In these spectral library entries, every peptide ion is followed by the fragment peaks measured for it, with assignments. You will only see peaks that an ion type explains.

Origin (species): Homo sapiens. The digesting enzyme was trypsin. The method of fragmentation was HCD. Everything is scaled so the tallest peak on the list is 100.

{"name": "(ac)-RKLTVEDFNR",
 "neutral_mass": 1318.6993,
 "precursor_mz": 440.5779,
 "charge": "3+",
 "peakList": [[680.304, 100, "y5"], [541.351, 98, "b4"], [551.262, 94, "y4"], [436.234, 68, "y3"], [523.339, 60, "b4-H2O"], [640.418, 53, "b5"], [662.297, 39, "y5-H2O"], [175.120, 30, "y1"], [120.082, 28, "immonium F"], [289.165, 26, "y2"], [612.426, 24, "a5"], [327.215, 17, "b2"], [272.137, 10, "y2-NH3"], [513.358, 8, "a4"], [769.458, 7, "b6"], [779.375, 6, "y6"], [419.209, 6, "y3-NH3"], [173.130, 6, "internal TV-CO"], [201.123, 5, "internal TV"], [229.122, 5, "internal VE"], [218.620, 5, "y3++"], [271.179, 5, "b4++"], [158.093, 3, "y1-NH3"]]}
ID confidence: 0.99